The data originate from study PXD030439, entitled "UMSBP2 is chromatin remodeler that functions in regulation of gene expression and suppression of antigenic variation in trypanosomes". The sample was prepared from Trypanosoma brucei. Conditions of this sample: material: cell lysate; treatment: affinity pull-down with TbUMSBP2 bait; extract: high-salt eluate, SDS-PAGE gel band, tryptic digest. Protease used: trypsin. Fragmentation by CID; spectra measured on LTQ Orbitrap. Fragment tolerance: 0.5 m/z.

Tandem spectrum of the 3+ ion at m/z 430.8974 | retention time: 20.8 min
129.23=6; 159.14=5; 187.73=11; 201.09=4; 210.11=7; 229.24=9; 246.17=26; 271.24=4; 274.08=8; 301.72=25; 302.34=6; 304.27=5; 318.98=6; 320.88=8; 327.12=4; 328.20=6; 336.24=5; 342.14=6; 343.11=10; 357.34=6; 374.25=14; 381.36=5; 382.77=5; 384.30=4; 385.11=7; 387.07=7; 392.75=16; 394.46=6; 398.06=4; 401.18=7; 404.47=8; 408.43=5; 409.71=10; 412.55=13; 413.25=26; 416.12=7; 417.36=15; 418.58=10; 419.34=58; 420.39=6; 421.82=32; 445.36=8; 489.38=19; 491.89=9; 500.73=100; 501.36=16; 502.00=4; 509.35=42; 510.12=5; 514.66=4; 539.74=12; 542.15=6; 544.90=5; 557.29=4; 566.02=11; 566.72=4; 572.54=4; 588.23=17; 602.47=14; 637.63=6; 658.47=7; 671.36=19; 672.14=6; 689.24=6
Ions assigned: y3 2+ at 187.73, a2 at 246.17, b2 at 274.08, y5 2+ at 301.72, y3 at 374.25, b7-H2O 2+ at 392.75, y8 2+ at 445.36, y4 at 489.38, y9 2+ at 509.35, y10 2+ at 566.02, y5 at 602.47, b6-H2O at 671.36, b6 at 689.24
Sequence: C(cam)LQGTELDVKK (confidence 99%)
Mods: carbamidomethylation on C1 | Formula: C54H95N15O19S | Monoisotopic mass: 1289.6649 Da | Cleavages seen: 6 of 10 | Source protein: Importin subunit alpha (Tb06.5F5.40, Q583S0) | Organism: Trypanosoma brucei | Measured neutral mass: 1289.670 Da | Order not shown by the fragments: G4-E6, V9-K11